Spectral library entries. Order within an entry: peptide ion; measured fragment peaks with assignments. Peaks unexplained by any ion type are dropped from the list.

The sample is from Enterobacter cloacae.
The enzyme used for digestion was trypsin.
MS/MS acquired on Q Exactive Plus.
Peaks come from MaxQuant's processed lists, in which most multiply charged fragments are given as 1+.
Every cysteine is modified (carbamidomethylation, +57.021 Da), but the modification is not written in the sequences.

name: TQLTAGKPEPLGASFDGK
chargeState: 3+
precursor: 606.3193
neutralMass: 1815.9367
mz_values: [129.0656, 129.1027, 143.1181, 147.1121, 159.0762, 171.1123, 173.0922, 186.1239, 187.1434, 197.1286, 204.1346, 212.1027, 213.0867, 215.1383, 227.1023, 230.1138, 257.1607, 343.1970, 446.2329, 553.2622, 623.3286, 681.3201, 687.3619, 785.4205, 891.4592, 1099.5345, 1117.5540, 1302.6682, 1474.7468, 1587.8396]
intensity_values: [4, 62, 25, 9, 6, 5, 4, 37, 9, 14, 21, 10, 4, 7, 11, 73, 5, 10, 7, 5, 5, 27, 6, 5, 50, 12, 100, 6, 16, 27]
assignment: ["int(AG)", "y1-H2O", "int(LG-CO)", "y1", "int(AS)", "int(LG)", "int(TA)", "y2-H2O", "int(LT-CO)", "int(LT-H2O)", "y2", "b2-H2O", "b2-NH3", "int(LT)", "int(PE)", "b2", "int(AGK)", "b3", "y9^2", "y5", "y12^2", "y7", "y14^2", "y16-H2O^2", "y9", "y11-H2O", "y11", "y13", "y15", "y16"]
ID confidence: 0.99